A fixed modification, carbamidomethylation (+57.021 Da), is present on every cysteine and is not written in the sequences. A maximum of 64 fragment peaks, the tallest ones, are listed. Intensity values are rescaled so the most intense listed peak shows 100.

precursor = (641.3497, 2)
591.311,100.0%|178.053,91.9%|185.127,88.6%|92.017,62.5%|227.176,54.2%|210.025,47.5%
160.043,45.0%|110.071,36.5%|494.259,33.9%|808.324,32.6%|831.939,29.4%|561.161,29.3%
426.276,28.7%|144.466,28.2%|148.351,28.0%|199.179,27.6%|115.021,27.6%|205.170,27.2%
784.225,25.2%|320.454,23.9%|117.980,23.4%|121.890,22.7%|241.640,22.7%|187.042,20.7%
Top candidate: LLAQQHPPPDR[Label:13C(6)15N(4)]
Confidence: 99%
Other contenders: none found
Molecular formula: C50[13C]6H90N14[15N]4O16
Precursor mass error: -1.3 ppm
Explained intensity: 39%
Bond coverage: 5 of 10
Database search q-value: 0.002
From protein: Protein PRRC2C (PRRC2C, Q9Y520)
Location: 412-422
Taxon: Homo sapiens
Neutral mass: 1280.685 Da
Peak annotations: y5 (591.311), y1 (185.127), b2 (227.176), H immonium (110.071), y4 (494.259), b4 (426.276), a2 (199.179)

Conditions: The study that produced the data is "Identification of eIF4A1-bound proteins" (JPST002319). The sample analysed here came from Homo sapiens. Conditions of this sample: strain: HEK293; material: cells; extract: streptavidin pulldown; silac mix: light naive cells vs heavy SBP-tagged eIF4A1-expressing cells. Protein digestion was performed with trypsin. Data acquired on Q Exactive.